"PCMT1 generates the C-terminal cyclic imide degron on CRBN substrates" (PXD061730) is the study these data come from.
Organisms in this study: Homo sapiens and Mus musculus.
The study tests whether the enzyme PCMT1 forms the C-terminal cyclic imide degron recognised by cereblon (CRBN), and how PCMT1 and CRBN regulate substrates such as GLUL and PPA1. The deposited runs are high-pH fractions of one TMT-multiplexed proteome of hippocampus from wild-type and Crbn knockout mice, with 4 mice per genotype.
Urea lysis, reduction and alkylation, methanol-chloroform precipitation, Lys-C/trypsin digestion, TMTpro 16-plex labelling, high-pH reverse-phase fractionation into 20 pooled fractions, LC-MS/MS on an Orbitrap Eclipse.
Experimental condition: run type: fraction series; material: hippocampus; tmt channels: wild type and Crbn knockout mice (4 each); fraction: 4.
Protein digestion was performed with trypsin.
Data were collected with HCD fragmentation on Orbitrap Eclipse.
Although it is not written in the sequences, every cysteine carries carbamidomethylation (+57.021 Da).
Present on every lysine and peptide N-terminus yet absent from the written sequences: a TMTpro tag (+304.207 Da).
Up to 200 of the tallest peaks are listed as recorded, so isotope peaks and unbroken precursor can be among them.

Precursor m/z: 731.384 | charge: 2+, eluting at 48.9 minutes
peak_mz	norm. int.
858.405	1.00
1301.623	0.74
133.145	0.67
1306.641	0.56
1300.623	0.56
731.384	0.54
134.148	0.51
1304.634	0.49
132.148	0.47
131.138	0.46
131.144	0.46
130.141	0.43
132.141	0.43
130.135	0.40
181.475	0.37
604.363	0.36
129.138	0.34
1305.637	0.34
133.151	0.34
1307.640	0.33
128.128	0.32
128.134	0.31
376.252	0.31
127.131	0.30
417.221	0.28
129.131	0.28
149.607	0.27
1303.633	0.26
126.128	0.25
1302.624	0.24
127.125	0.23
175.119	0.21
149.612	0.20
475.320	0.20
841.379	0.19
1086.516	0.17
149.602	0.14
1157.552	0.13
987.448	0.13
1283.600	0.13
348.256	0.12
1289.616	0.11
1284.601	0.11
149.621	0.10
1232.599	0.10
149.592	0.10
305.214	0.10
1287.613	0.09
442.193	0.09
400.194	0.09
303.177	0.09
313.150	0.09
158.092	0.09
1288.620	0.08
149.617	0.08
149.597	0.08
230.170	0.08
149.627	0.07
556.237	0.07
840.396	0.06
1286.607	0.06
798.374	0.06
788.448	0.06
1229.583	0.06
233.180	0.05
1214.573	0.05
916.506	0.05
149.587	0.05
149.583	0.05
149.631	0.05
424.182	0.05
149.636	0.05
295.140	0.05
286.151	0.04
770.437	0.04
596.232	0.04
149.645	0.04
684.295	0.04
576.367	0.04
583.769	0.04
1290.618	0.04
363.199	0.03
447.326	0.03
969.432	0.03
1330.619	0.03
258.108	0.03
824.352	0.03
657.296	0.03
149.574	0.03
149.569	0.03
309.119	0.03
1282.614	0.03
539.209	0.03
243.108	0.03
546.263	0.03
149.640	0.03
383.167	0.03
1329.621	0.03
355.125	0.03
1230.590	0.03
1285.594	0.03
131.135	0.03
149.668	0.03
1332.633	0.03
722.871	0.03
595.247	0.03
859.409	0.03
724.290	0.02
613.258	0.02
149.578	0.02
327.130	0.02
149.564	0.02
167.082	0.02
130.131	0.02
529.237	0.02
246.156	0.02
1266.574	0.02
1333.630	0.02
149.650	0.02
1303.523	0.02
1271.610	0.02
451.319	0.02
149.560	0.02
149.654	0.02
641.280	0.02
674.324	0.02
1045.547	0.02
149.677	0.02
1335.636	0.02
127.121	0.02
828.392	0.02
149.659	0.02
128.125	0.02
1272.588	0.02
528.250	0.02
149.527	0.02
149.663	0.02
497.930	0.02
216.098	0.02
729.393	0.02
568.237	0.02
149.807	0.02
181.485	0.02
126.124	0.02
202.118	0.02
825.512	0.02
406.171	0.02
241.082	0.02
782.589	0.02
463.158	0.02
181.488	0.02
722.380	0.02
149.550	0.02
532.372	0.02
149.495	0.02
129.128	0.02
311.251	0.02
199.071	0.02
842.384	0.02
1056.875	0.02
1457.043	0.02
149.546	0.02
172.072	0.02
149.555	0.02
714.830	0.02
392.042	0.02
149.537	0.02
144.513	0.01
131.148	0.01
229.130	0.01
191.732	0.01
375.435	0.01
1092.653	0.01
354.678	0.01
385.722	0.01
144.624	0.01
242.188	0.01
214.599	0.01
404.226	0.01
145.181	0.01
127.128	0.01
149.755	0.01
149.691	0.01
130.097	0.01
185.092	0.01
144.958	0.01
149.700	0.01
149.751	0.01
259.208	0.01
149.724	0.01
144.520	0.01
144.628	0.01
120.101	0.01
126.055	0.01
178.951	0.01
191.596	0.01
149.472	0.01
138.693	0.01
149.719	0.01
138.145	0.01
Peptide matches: {"AVEPSQENGAR": "high, 99%"}
Modified residues: only the fixed ones
Molecular formula: C54[13C]7H101N17[15N]2O22
Matched intensity: 57%
From protein: CapZ-interacting protein (Rcsd1, Q3UZA1)
Observed mass: 1460.753 Da
Order taken from the database: P4-S5
Assigned peaks: 126.124 reporter ion | 126.128 reporter ion | 127.121 reporter ion | 127.125 reporter ion | 127.128 reporter ion | 127.131 reporter ion | 128.125 reporter ion | 128.128 reporter ion | 128.134 reporter ion | 129.128 reporter ion | 129.131 reporter ion | 129.138 reporter ion | 130.131 reporter ion | 130.135 reporter ion | 130.141 reporter ion | 131.135 reporter ion | 131.138 reporter ion | 131.144 reporter ion | 131.148 reporter ion | 132.141 reporter ion | 132.148 reporter ion | 133.145 reporter ion | 133.151 reporter ion | 134.148 reporter ion | 158.092 y1-NH3 | 175.119 y1 | 229.130 y2-NH3 | 243.108 internal NGA | 246.156 y2 | 286.151 y3-NH3 | 295.140 internal PSQ-H2O | 303.177 y3 | 305.214 intact tag | 313.150 internal PSQ | 348.256 a1 | 376.252 b1 | 400.194 y4-NH3 | 417.221 y4 | 442.193 internal EPSQ | 447.326 a2 | 475.320 b2 | 528.250 y5-H2O | 529.237 y5-NH3 | 546.263 y5 | 556.237 internal PSQEN | 576.367 a3 | 604.363 b3 | 613.258 internal PSQENG | 657.296 y6-NH3 | 674.324 y6 | 722.380 prec-H2O²⁺ | 722.871 prec-NH3²⁺ | 731.384 prec²⁺ | 770.437 b5-H2O | 788.448 b5 | 840.396 y8-H2O | 841.379 y8-NH3 | 842.384 y8-NH3 13C | 858.405 y8 | 859.409 y8 13C | 916.506 b6 | 969.432 y9-H2O | 987.448 y9 | 1045.547 b7 | 1086.516 y10